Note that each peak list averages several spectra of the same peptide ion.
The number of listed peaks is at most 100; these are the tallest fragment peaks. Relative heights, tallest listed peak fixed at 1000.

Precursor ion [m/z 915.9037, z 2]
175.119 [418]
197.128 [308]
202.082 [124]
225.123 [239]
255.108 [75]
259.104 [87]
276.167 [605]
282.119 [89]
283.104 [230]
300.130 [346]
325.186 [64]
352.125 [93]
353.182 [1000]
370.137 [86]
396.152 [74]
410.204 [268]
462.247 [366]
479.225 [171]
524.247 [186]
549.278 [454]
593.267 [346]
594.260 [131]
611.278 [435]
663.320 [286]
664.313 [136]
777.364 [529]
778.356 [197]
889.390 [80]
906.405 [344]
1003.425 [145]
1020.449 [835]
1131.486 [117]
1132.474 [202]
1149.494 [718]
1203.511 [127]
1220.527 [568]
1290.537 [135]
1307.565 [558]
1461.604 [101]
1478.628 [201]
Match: Q(pyro)IQGNSAENENNSWTR, high
Molecular formula: C74H111N25O30
Explained intensity: 92%
Bonds covered: 14 of 15
Order not fixed by the main ion series: Q1-I2
Annotated peaks: {"y1": 175.119, "a2": 197.128, "int NS": 202.082, "b2": 225.123, "int GNS": 259.104, "y2": 276.167, "int QGN": 300.130, "a3": 325.186, "b3": 353.182, "b4": 410.204, "y3": 462.247, "b5": 524.247, "y4": 549.278, "b6-H2O": 593.267, "b6-H2O M+1": 594.260, "b6": 611.278, "y5": 663.320, "y5 M+1": 664.313, "y6": 777.364, "y6 M+1": 778.356, "y7": 906.405, "y8-NH3": 1003.425, "y8": 1020.449, "y9-H2O": 1131.486, "y9-NH3": 1132.474, "y9": 1149.494, "y10-NH3": 1203.511, "y10": 1220.527, "y11-NH3": 1290.537, "y11": 1307.565, "y13-NH3": 1461.604, "y13": 1478.628}

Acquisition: Derived from Escherichia coli. Fragmentation was carried out by HCD.